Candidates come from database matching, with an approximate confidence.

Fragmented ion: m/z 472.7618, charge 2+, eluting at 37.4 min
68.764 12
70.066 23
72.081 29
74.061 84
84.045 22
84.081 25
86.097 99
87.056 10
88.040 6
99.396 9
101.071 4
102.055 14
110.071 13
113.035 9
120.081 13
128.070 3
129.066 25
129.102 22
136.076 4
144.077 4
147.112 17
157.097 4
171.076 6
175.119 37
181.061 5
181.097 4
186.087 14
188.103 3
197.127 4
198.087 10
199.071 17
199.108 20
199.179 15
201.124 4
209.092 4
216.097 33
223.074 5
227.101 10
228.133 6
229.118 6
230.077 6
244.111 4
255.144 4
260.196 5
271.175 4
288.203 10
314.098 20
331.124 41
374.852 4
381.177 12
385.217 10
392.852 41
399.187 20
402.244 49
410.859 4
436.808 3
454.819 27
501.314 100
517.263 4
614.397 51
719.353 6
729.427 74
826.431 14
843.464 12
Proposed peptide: TNDLVNIR
How sure: toss-up, 50%
Not ruled out: TNDIVNIR (toss-up, 50%)
The sequence fits with Ile and with Leu.
Identified fragments (first sequence): immonium V at 72.081; a1 at 74.061; immonium L/I at 86.097; immonium N at 87.056; immonium D at 88.040; y1 at 175.119; a2 at 188.103; b2-H2O at 198.087; b2-NH3 at 199.071; internal DL-CO at 201.124; b2 at 216.097; internal NI at 228.133; internal DL at 229.118; internal ND at 230.077; y2-NH3 at 271.175; y2 at 288.203; b3-NH3 at 314.098; b3 at 331.124; y3-NH3 at 385.217; y3 at 402.244; y4 at 501.314; y5 at 614.397; y6 at 729.427; y7-NH3 at 826.431; y7 at 843.464

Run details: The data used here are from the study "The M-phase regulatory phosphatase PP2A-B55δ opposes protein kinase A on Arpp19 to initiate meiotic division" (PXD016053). Sample source (organism): Xenopus laevis. Cleaved with trypsin. Instrument = Q Exactive Plus.